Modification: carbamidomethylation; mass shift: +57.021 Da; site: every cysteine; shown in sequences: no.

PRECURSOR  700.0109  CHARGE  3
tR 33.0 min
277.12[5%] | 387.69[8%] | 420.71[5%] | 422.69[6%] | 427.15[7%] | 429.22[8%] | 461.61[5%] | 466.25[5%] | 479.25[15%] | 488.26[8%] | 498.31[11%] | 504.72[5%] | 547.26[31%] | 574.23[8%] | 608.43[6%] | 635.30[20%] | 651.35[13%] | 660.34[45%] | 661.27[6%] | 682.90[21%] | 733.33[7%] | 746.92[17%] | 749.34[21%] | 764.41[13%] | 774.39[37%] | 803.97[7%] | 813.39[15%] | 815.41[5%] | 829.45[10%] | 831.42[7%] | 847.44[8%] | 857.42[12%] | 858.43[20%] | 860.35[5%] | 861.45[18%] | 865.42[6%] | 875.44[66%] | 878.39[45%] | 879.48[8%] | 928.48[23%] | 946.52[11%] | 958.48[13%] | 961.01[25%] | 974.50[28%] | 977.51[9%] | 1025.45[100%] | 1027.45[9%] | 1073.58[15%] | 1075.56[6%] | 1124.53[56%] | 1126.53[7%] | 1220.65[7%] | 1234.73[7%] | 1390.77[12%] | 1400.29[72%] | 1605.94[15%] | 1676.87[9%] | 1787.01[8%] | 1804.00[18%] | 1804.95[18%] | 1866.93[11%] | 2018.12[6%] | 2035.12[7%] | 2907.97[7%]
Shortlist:
  RFENINTVVFENSNEASK (99%)
Molecular formula: C90H140N26O32; Monoisotopic mass: 2097.0127 Da; Source protein: Glucosamine-6-phosphate deaminase (SAMN05444388_105128, A0A1M5NVX4); Location: 15-32; Organism: Flavobacterium johnsoniae
Interpreted peaks: FE internal (277.12) | b6²⁺ (387.69) | b7-H2O²⁺ (429.22) | b8-NH3²⁺ (479.25) | y9-NH3²⁺ (504.72) | b4 (547.26) | y6 (635.30) | b5 (660.34) | y7 (749.34) | b6 (774.39) | a7 (847.44) | b7-H2O (857.42) | b7 (875.44) | y8 (878.39) | b8 (974.50) | y9 (1025.45) | b9 (1073.58) | y10 (1124.53) | b10 (1220.65)

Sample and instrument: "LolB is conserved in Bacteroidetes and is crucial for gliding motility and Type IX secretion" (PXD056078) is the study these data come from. This sample is of Flavobacterium johnsoniae origin. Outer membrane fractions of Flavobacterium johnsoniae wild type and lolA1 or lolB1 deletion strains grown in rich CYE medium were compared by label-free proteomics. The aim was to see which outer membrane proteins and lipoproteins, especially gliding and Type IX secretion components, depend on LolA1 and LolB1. The digest was prepared with trypsin. The mass spectrometer was timsTOF Pro.